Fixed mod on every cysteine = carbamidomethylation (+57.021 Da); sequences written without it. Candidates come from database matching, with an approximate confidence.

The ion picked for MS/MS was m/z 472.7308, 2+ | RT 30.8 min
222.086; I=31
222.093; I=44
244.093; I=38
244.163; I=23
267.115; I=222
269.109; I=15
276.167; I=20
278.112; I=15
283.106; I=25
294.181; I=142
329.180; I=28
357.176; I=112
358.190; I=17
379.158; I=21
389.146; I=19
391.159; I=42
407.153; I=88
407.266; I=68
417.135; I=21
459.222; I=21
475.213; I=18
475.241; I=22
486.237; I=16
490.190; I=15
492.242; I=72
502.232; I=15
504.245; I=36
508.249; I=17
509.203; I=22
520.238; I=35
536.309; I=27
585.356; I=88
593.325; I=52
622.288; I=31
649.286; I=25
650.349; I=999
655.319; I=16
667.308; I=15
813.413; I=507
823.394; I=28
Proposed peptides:
- MYGGEIFK (99%)
Elemental formula: C44H65N9O12S
Theoretical neutral mass: 943.4473 Da
Precursor error: -0.3 ppm
Explained intensity: 74%
From protein: Branched-chain-amino-acid aminotransferase (ilvE, A0A0H3CB77)
Organism: Caulobacter vibrioides
Measured neutral mass: 943.447 Da
Order not shown by the fragments: F7-K8
Interpreted peaks:
- GGE internal, 244.093
- a2, 267.115
- YGG internal, 278.112
- y2, 294.181
- GGEI internal, 357.176
- YGGE internal, 407.153
- y3, 407.266
- y4, 536.309
- y5, 593.325
- y6, 650.349
- y7, 813.413

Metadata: Sample: Caulobacter vibrioides NA1000. Experimental condition: strain: NA1000; medium: PYE. Digestion protease: trypsin. The measurements were made on timsTOF Pro.